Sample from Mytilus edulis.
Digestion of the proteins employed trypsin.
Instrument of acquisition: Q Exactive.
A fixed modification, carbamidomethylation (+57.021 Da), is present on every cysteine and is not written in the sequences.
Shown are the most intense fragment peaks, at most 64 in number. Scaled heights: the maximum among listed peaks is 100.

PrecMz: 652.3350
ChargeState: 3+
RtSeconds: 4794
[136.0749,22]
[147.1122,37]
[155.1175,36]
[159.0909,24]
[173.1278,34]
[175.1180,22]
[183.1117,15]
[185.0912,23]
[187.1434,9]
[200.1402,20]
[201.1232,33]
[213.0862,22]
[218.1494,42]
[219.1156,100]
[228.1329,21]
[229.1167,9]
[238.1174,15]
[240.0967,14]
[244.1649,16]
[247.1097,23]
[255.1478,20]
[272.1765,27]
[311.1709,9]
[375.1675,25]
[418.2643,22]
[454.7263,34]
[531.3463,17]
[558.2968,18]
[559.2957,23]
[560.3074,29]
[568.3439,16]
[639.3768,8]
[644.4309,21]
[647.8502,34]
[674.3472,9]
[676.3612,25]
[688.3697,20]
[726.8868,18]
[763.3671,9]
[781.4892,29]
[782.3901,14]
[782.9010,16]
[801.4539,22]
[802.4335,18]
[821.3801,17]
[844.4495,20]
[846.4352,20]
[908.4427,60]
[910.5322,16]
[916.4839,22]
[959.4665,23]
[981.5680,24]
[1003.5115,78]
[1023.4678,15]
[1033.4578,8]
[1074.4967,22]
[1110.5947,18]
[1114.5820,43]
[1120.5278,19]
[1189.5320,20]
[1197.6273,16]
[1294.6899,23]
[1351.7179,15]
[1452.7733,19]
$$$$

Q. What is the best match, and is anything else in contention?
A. M[Oxidation]VQQTGPSEAEHLLSIAK, probability 99%

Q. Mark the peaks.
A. {"a2": 219.1156, "y2": 218.1494, "y1": 147.1122, "y12^2": 647.8502, "y2-NH3": 201.1232, "y7": 781.4892, "y13^2": 676.3612, "b3": 375.1675, "y9": 981.5680, "y12": 1294.6899, "b2": 247.1097, "y4": 418.2643, "y6": 644.4309, "y16-NH3^2": 846.4352, "y2-H2O": 200.1402, "y14": 1452.7733, "y14^2": 726.8868, "y5": 531.3463, "y8": 910.5322, "y13": 1351.7179, "b2-CH4SO": 183.1117, "b3-CH4SO": 311.1709}

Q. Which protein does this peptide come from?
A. ABCC4 (MEDL_50747, A0A8S3TXI7), residues 1023 to 1040; the same sequence is also encoded elsewhere (other genes: 1).

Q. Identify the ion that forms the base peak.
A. The ion observed at m/z 219.1156 is a2. It represents the first 2 residues (MV), charge 1+, minus CO.

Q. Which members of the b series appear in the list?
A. b2 and b3.

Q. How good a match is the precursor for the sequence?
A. Calculated m/z: 652.3349; error: +0.1 ppm.